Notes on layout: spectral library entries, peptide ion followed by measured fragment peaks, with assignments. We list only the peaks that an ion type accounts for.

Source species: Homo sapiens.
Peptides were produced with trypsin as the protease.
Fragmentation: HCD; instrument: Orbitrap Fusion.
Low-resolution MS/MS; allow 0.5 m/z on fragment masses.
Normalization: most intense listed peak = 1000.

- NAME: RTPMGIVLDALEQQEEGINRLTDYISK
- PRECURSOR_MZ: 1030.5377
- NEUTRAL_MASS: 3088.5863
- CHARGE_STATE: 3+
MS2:
1290.8[1000] [b23 2+], 1024.8[663] [precursor-H2O 3+],
234.2[616] [y2], 1372.4[537] [b24 2+],
510.3[449] [y4], 1428.9[419] [b25 2+],
1054.6[357] [b10], 129.1[304] [a1 or y1-H2O],
136.1[247] [imm Y], 983.5[236] [b9],
1472.5[214] [b26 2+], 147.1[208] [y1],
1182.9[195] [b21 2+], 1233.3[186] [b22 2+],
640.5[186] [y11 2+], 347.2[184] [y3],
511.4[175] [y4 isotope], 1296.6[173] [b12],
1126.3[169] [b20 2+], 216.1[156] [y2-H2O],
777.2[152] [b14 2+], 984.4[149] [b9 isotope],
656.3[141] [b6], 897.7[133] [y15 2+],
258.1[113] [b2], 625.3[106] [y5],
492.4[105] [b9 2+], 755.4[101] [b7],
961.8[96] [y16 2+], 240.1[96] [b2-H2O],
726.5[74] [y6], 868.6[74] [b8]
$$$$
Probability: 99%

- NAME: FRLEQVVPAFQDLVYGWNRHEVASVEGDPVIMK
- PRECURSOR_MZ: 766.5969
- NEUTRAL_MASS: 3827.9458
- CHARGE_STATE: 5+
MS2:
986.9[1000] [y26 3+], 773.4[958] [b6],
674.4[529] [b5], 774.4[500] [b6 isotope],
587.4[439] [y5], 872.5[297] [b7],
745.5[280] [a6], 1094.2[258] [y19 2+],
675.4[254] [b5 isotope], 387.4[229] [b6 2+],
337.8[180] [b5 2+], 588.4[167] [y5 isotope],
873.5[164] [b7 isotope], 391.3[148] [y3],
278.2[146] [y2], 1012.7[133] [y18 2+],
1257.8[118] [y22 2+], 1143.8[116] [y20 2+],
888.5[114] [y8], 844.5[112] [a7],
546.3[107] [b4], 930.7[104] [y24 3+],
1284.3[104] [b21-H2O 2+], 129.1[94] [y1-H2O],
147.1[86] [y1], 1145.5[79] [y11],
1321.8[71] [y23 2+], 136.1[66] [imm Y],
437.0[66] [b7 2+], 1395.4[58] [y24 2+],
1074.6[57] [y10]
$$$$
Probability: 99%

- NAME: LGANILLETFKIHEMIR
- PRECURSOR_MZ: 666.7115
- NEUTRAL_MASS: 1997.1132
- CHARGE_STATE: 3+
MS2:
765.7[1000] [y12 2+], 709.1[786] [y11 2+],
943.2[629] [y16 2+], 171.1[598] [b2],
798.5[482] [y6], 685.4[481] [y5],
356.2[446] [b4], 652.5[327] [y10 2+],
1174.6[237] [y9], 926.6[234] [y7],
686.4[228] [y5 isotope], 441.3[227] [a5],
469.3[220] [b5], 1073.6[220] [y8],
548.4[204] [y4], 537.4[201] [y8 2+],
452.2[200] [b5-NH3], 1303.6[197] [y10],
914.6[192] [y15 2+], 643.5[188] [y10-H2O 2+],
1175.7[180] [y9 isotope], 1304.7[177] [y10 isotope],
587.7[171] [y9 2+], 1416.7[116] [y11]
$$$$
Probability: 99%

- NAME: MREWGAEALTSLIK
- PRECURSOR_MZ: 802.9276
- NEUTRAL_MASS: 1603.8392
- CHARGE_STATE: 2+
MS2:
147.1[1000] [y1], 129.2[897] [y1-H2O],
1345.6[800] [b12], 260.2[687] [y2],
1346.7[546] [b12 isotope], 1232.6[478] [b11],
931.4[456] [b8], 1458.8[437] [b13],
523.0[434] [b9 2+], 794.1[427] [precursor-H2O 2+],
1317.7[426] [y12], 1214.6[405] [b11-H2O],
466.3[400] [b8 2+], 1459.8[330] [b13 isotope],
573.4[330] [b10 2+], 1044.5[307] [b9],
673.4[255] [b12 2+], 1233.6[252] [b11 isotope],
1215.6[251] [b11-H2O isotope], 1318.6[243] [y12 isotope],
561.4[233] [y5], 860.5[229] [b7],
1002.6[217] [y10], 460.3[211] [y4],
932.3[209] [b8 isotope], 159.1[203] [imm W],
1145.6[189] [b10], 1430.7[188] [a13],
373.3[168] [y3], 861.4[145] [b7 isotope]
$$$$
Probability: 99%

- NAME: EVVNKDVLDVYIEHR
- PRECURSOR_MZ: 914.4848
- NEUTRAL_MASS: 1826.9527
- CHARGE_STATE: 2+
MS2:
905.6[1000] [precursor-H2O 2+], 1258.6[857] [y10],
1044.6[701] [y8], 1259.6[684] [y10 isotope],
1143.7[575] [y9], 931.4[546] [y7],
816.5[542] [y6], 229.1[537] [b2],
175.1[512] [y1], 312.1[457] [y2],
800.6[437] [y13 2+], 1045.6[396] [y8 isotope],
685.4[362] [b6], 717.4[361] [y5],
201.1[356] [a2], 693.8[328] [y11 2+],
932.5[292] [y7 isotope], 1144.6[261] [y9 isotope],
897.6[244] [b8], 441.3[231] [y3],
1386.7[217] [y11], 784.6[215] [b7],
817.5[190] [y6 isotope], 1500.7[181] [y12],
328.2[178] [b3], 570.3[164] [b5],
136.1[149] [imm Y], 554.5[139] [y4],
1387.8[139] [b12], 553.3[134] [b5-NH3],
457.2[127] [y7-H2O 2+], 211.0[118] [b2-H2O]
$$$$
Probability: 99%